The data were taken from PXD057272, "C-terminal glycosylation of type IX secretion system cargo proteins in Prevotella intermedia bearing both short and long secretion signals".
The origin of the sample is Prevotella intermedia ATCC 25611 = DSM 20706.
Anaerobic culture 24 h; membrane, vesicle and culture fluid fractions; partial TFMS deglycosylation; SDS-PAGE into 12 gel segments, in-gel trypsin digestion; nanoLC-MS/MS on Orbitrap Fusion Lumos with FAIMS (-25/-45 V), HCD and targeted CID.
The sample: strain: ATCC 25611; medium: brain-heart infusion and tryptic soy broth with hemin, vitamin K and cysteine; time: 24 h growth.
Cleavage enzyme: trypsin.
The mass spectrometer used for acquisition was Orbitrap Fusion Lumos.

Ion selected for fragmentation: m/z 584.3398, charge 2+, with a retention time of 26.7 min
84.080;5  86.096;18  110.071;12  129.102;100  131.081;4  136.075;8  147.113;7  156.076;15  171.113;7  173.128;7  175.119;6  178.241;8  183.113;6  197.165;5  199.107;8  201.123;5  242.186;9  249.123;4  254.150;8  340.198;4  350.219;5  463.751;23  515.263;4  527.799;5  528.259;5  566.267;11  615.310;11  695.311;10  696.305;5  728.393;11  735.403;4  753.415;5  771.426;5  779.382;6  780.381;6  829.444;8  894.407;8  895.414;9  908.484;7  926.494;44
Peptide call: IKPTITSSLAH, 0.99
Error: -0.7 ppm | Share of listed intensity explained: 40% | Backbone bonds with an ion: 7 of 10 | Precursor neutral mass: 1166.665 Da | Peptide ends: one end was not made by the enzyme
Ion assignments:
K-NH3 immonium	84.080
L/I immonium	86.096
H immonium	110.071
y1	156.076
b2	242.186
y3	340.198
y9++	463.751
y10++	527.799
y6	615.310
y7	728.393
y8	829.444
y9-H2O	908.484
y9	926.494